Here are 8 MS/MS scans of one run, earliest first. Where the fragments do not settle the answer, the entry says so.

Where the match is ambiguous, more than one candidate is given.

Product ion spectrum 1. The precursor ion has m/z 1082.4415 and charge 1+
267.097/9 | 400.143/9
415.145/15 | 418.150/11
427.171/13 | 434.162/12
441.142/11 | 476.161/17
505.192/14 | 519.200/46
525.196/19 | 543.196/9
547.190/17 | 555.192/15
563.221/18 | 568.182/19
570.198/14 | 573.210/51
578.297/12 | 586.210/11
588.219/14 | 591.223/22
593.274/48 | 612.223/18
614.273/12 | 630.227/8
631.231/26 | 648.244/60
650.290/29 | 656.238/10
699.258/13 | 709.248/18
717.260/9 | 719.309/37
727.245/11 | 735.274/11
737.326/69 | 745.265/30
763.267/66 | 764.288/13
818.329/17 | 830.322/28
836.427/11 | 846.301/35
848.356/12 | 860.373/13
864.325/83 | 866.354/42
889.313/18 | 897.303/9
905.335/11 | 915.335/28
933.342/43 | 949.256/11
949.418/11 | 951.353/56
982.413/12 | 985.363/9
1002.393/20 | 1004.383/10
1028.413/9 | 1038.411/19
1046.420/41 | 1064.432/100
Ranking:
1. SEESGTGDTSL 0.98
Bond coverage: 9 of 10
Taxon: Homo sapiens
Marked peaks: 563.221 -> a6+; 573.210 -> b6-H2O+; 591.223 -> b6+; 593.274 -> y6+; 630.227 -> b7-H2O+; 648.244 -> b7+; 650.290 -> y7+; 719.309 -> y8-H2O+; 735.274 -> a8+; 737.326 -> y8+; 745.265 -> b8-H2O+; 763.267 -> b8+; 846.301 -> b9-H2O+; 848.356 -> y9-H2O+; 864.325 -> b9+; 866.354 -> y9+; 933.342 -> b10-H2O+; 951.353 -> b10+; 1064.432 -> p-H2O+

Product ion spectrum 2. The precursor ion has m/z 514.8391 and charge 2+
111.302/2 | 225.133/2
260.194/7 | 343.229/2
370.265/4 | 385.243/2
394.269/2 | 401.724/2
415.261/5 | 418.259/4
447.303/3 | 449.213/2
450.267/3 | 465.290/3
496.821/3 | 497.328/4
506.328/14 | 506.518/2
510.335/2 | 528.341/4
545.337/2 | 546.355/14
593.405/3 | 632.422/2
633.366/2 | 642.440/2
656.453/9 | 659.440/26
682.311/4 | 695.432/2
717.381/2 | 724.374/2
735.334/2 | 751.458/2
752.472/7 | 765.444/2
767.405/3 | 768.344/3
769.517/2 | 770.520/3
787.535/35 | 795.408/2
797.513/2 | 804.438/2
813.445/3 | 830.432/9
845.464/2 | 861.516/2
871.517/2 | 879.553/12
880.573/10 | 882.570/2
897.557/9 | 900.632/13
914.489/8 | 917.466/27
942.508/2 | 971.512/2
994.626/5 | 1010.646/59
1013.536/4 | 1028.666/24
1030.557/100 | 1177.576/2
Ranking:
1. QLKLKTGKL 0.99
Bond coverage: 7 of 8
Taxon: Homo sapiens
Marked peaks: 260.194 -> y2+; 343.229 -> int. LKT; 385.243 -> b7++; 394.269 -> y7++; 415.261 -> int. KTGK; 418.259 -> y4+; 506.328 -> p-NH3++; 528.341 -> y5-H2O+; 546.355 -> y5+; 593.405 -> b5-H2O+; 659.440 -> y6+; 695.432 -> b6-NH3+; 751.458 -> b7-H2O+; 752.472 -> b7-NH3+; 769.517 -> y7-H2O+; 770.520 -> y7-NH3+; 787.535 -> y7+; 879.553 -> b8-H2O+; 880.573 -> b8-NH3+; 897.557 -> b8+; 900.632 -> y8+; 1028.666 -> p+

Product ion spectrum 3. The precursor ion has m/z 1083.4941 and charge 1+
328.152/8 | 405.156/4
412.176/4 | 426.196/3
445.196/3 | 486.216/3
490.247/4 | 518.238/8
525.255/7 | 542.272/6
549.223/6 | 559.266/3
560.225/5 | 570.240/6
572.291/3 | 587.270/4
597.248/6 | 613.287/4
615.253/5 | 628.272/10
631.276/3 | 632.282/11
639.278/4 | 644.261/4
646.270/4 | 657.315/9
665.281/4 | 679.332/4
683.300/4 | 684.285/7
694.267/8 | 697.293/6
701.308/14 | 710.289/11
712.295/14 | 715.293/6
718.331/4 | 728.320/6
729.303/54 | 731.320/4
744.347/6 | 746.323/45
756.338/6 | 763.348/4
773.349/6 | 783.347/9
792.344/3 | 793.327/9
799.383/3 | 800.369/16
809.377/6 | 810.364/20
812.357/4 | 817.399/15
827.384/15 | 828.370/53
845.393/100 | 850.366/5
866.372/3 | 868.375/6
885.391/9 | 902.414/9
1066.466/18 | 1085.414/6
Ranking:
1. TSDTLNNVGY 0.99
Bond coverage: 6 of 9
Taxon: Homo sapiens
Marked peaks: 328.152 -> int. NNV; 405.156 -> b4+; 490.247 -> a5+; 518.238 -> b5+; 549.223 -> y5-NH3+; 615.253 -> b6-NH3+; 632.282 -> b6+; 679.332 -> y6+; 718.331 -> a7+; 728.320 -> b7-H2O+; 729.303 -> b7-NH3+; 746.323 -> b7+; 763.348 -> y7-NH3+; 817.399 -> a8+; 827.384 -> b8-H2O+; 828.370 -> b8-NH3+; 845.393 -> b8+; 885.391 -> b9-NH3+; 902.414 -> b9+; 1066.466 -> p-NH3+

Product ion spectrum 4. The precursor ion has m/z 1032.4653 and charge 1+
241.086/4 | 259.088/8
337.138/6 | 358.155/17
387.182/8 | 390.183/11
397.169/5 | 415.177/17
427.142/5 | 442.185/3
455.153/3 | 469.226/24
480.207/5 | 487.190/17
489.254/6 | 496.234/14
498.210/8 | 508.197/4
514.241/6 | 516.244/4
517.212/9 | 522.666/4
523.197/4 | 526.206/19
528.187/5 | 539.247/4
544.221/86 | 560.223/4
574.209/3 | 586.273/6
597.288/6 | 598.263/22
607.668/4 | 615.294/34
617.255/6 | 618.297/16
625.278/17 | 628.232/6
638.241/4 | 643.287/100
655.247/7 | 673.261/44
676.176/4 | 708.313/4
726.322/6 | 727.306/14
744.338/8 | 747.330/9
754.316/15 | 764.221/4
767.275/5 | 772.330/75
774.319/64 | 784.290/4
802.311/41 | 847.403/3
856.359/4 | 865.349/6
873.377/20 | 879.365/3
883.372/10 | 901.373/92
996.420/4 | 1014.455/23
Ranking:
1. DEIGEVEEL 0.80
2. GEVEEVEEL 0.10
Marked peaks (first sequence): 259.088 -> int. EE; 358.155 -> b3+; 387.182 -> a4+; 390.183 -> y3+; 397.169 -> b4-H2O+; 415.177 -> b4+; 489.254 -> y4+; 526.206 -> b5-H2O+; 544.221 -> b5+; 615.294 -> a6+; 618.297 -> y5+; 625.278 -> b6-H2O+; 643.287 -> b6+; 744.338 -> a7+; 754.316 -> b7-H2O+; 772.330 -> b7+; 873.377 -> a8+; 883.372 -> b8-H2O+; 901.373 -> b8+; 1014.455 -> p-H2O+

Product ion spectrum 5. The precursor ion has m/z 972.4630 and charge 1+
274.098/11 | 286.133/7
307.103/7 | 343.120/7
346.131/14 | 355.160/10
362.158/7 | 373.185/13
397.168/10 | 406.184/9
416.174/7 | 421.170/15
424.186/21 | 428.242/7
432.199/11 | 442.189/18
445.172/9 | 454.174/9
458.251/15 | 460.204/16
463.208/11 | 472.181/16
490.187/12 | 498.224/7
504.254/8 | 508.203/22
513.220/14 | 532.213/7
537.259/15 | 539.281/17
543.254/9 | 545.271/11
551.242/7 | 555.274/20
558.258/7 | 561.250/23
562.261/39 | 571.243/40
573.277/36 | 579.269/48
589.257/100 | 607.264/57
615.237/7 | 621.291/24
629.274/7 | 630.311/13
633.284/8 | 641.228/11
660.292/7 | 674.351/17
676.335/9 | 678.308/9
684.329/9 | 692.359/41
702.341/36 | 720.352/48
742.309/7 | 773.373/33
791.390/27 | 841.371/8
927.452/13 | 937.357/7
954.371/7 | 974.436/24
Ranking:
1. FSEGSVIAY 0.99
Bond coverage: 5 of 8
Taxon: Homo sapiens
Marked peaks: 274.098 -> int. SEG; 421.170 -> b4+; 490.187 -> b5-H2O+; 508.203 -> b5+; 579.269 -> a6+; 589.257 -> b6-H2O+; 607.264 -> b6+; 692.359 -> a7+; 702.341 -> b7-H2O+; 720.352 -> b7+; 773.373 -> b8-H2O+; 791.390 -> b8+

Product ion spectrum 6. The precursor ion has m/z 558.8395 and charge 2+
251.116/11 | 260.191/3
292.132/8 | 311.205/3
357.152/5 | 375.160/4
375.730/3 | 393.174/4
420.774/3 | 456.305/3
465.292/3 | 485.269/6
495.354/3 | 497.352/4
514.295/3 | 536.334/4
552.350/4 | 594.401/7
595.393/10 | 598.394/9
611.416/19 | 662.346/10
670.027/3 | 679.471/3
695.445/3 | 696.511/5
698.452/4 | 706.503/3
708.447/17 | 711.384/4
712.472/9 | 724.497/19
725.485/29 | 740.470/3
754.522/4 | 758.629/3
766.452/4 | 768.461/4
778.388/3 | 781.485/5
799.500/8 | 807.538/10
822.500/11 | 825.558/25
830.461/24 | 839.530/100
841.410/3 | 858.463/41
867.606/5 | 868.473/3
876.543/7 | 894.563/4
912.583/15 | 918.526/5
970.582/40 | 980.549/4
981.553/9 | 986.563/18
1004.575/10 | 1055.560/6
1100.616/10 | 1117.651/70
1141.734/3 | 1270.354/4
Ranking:
1. KVKAALLTSW 0.90
Bond coverage: 4 of 9
Taxon: Homo sapiens
Marked peaks: 292.132 -> y2+; 375.160 -> y3-H2O+; 393.174 -> y3+; 594.401 -> b6-NH3+; 611.416 -> b6+; 696.511 -> a7+; 706.503 -> b7-H2O+; 724.497 -> b7+; 807.538 -> b8-H2O+; 825.558 -> b8+; 894.563 -> b9-H2O+; 912.583 -> b9+; 970.582 -> y9-H2O+

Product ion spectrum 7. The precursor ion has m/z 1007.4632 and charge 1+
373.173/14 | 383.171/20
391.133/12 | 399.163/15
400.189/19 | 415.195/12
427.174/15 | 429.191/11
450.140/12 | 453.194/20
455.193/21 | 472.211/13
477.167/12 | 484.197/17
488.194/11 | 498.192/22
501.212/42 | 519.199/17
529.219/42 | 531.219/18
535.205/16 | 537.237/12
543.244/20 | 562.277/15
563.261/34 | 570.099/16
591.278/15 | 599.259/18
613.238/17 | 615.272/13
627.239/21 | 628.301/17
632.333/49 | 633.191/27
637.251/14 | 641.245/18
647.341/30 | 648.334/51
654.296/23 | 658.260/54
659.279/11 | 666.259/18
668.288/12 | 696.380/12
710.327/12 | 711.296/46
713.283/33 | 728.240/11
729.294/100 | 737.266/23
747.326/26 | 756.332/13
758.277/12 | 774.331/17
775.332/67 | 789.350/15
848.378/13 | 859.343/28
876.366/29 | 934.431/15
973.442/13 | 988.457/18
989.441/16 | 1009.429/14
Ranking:
1. GENVEEAFL 0.99
Bond coverage: 4 of 8
Taxon: Homo sapiens
Marked peaks: 429.191 -> int. VEEA; 529.219 -> b5+; 641.245 -> b6-NH3+; 658.260 -> b6+; 711.296 -> b7-H2O+; 729.294 -> b7+; 848.378 -> a8+; 859.343 -> b8-NH3+; 876.366 -> b8+; 989.441 -> p-H2O+

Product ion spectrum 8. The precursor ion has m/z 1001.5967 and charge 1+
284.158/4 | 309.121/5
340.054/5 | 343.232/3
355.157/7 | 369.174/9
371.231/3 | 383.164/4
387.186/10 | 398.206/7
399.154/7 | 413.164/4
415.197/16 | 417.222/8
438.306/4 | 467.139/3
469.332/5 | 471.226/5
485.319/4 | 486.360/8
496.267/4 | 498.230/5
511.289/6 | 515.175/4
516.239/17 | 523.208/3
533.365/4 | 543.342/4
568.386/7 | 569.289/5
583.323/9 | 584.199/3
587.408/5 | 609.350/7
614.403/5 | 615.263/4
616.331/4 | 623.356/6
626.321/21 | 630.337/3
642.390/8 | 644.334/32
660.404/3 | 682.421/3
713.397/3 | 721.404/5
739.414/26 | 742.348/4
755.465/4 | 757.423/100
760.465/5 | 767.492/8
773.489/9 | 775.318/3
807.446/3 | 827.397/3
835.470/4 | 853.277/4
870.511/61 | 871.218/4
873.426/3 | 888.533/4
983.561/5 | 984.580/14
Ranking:
1. DLWTKIIL 0.99
Bond coverage: 6 of 7
Taxon: Homo sapiens
Marked peaks: 343.232 -> int. TKI; 415.197 -> b3+; 469.332 -> y4-NH3+; 486.360 -> y4+; 498.230 -> b4-H2O+; 516.239 -> b4+; 587.408 -> y5+; 626.321 -> b5-H2O+; 644.334 -> b5+; 739.414 -> b6-H2O+; 755.465 -> y6-H2O+; 757.423 -> b6+; 773.489 -> y6+; 870.511 -> b7+; 983.561 -> p-H2O+; 984.580 -> p-NH3+

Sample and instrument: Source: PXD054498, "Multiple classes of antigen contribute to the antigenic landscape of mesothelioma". This one is from Homo sapiens. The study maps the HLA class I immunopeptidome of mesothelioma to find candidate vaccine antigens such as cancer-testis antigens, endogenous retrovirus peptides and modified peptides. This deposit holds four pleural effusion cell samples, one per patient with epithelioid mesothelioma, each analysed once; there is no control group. Take into account that no protease digestion was applied to these peptides. Mass spectrometer: Bruker Daltonics timsTOF series.